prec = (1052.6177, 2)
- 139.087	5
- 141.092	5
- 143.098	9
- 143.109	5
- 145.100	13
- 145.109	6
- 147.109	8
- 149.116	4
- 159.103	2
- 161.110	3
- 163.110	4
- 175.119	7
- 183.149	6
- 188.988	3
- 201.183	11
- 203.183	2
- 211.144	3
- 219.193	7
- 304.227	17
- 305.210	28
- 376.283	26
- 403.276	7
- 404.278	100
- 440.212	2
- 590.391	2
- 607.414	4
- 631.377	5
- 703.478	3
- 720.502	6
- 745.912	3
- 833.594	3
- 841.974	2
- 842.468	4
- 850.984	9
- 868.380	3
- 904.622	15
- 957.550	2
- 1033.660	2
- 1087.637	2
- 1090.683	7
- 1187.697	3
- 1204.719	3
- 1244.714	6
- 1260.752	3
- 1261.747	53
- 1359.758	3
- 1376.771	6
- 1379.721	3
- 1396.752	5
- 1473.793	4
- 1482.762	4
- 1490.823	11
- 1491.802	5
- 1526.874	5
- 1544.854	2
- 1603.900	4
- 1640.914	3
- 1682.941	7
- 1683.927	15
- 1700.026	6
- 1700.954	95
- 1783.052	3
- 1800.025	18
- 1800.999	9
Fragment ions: b1 = 404.278; y13 = 1700.954; y9 = 1261.747; cleaved tag = 305.210; a1 = 376.283; y13-NH3 = 1683.927; y5 = 904.622; y11 = 1490.823; y13^2+ = 850.984; y13-H2O = 1682.941; y1 = 175.119; y7 = 1090.683; y9-NH3 = 1244.714; y10 = 1376.771; internal PI-CO = 183.149; y3 = 720.502; y9^2+ = 631.377; y11-NH3 = 1473.793; y13-NH3^2+ = 842.468; y2 = 607.414; y12 = 1603.900; y4 = 833.594; y3-NH3 = 703.478; y8-NH3 = 1187.697; y11^2+ = 745.912; y8 = 1204.719; internal PI = 211.144; y10-NH3 = 1359.758; internal PIND = 440.212; y2-NH3 = 590.391; y13-H2O^2+ = 841.974; y6 = 1033.660
Proposed sequence: (itraq8)-VPINDGNGEAILK(itraq8)R
Confidence: 99%
Molecular formula: C78[13C]14H158N26[15N]2O27
Monoisotopic mass: 2103.2262 Da
Error: -2.5 ppm
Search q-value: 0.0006
Source protein: Complement C3 (C3, Q2UVX4)
Residues: 290-303
Organism: Bos taurus
Precursor neutral mass: 2103.221 Da
Residues the ladder does not order: none

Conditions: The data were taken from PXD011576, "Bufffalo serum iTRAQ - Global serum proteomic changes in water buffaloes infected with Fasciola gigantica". The sample is from Bos taurus. Conditions of this sample: material: serum; extract: abundant protein depletion (ProteoMiner), tryptic peptides. The digest was prepared with trypsin. The measurements used LTQ Orbitrap as the mass spectrometer and HCD for fragmentation.